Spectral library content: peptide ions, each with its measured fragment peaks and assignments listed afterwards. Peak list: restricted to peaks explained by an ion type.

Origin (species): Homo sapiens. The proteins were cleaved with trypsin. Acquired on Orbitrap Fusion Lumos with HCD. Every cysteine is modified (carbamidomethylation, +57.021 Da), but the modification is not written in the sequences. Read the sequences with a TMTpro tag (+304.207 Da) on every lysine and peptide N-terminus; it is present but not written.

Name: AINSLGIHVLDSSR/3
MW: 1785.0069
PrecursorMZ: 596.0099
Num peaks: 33
110.071 49 H immonium
175.119 10 y1
209.139 17 HV-CO internal
237.134 15 HV internal
308.172 6 GIH internal
349.183 52 y3
376.252 21 b1
407.214 67 y7(2+)
464.210 15 y4
489.336 24 b2
492.267 7 y9(2+)
555.833 30 b8(2+)
577.294 80 y5
590.006 8 parent-H2O(3+)
603.378 28 b3
605.367 11 b9(2+)
662.415 9 a4
672.400 14 b4-H2O
676.362 80 y6
690.410 47 b4
719.422 7 b11(2+)
775.500 5 a5
803.494 15 b5
813.421 76 y7
860.516 100 b6
926.505 10 y8
945.605 14 a7
973.600 49 b7
983.525 52 y9
1096.610 10 y10
1183.640 10 y11
1297.684 14 y12
1410.768 5 y13
Reliability: 99%

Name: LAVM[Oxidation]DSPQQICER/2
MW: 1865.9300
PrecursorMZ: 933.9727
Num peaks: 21
175.119 4 y1
305.214 4 whole tag
390.303 5 a1
418.299 20 b1
464.192 3 y3
489.336 12 b2
560.409 9 a3
588.404 10 b3
786.468 10 b5-CH4SO
850.467 5 b5
873.499 4 b6-CH4SO
901.973 100 parent-CH4SO(2+)
930.445 8 y7
937.497 3 b6
1017.477 41 y8
1132.504 6 y9
1215.539 12 y10-CH4SO
1279.542 3 y10
1314.610 7 y11-CH4SO
1385.645 12 y12-CH4SO
1449.645 4 y12
Reliability: 99%

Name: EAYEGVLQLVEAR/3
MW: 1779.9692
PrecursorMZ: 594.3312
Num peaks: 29
136.076 19 Y immonium
158.092 3 y1-NH3
175.119 12 y1
185.164 3 VL-CO internal
187.071 3 EG internal
213.159 3 VL internal
242.150 15 LQ internal
246.156 26 y2
349.203 6 y6-H2O(2+)
375.199 16 y3
434.257 12 b1
474.267 30 y4
505.295 32 b2
587.351 50 y5
640.363 7 a3
668.358 35 b3
697.398 5 y6-H2O
698.383 14 y6-NH3
715.409 46 y6
769.403 3 a4
797.400 20 b4
828.493 45 y7
836.410 3 b5-H2O
854.421 100 b5
925.495 12 a6
927.562 3 y8
953.490 44 b6
984.584 10 y9
1066.573 9 b7
Reliability: 99%

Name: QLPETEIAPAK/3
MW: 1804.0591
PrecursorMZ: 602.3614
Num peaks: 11
310.209 39 y3(2+)
433.273 33 b1
451.320 47 y1
522.357 30 y2
546.357 99 b2
619.410 100 y3
690.448 20 y4
772.452 25 b4
855.490 15 b5-H2O
873.500 9 b5
1002.543 59 b6
Reliability: 99%

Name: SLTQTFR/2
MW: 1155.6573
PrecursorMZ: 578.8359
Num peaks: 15
120.081 39 F immonium
158.093 23 y1-NH3
175.119 100 y1
305.161 34 y2-NH3
322.188 19 y2
392.247 24 b1
406.209 16 y3-NH3
505.331 38 b2
569.831 26 parent-H2O(2+)
588.369 17 b3-H2O
606.379 46 b3
734.438 54 b4
765.425 18 y6
817.475 25 b5-H2O
835.485 47 b5
Reliability: 99%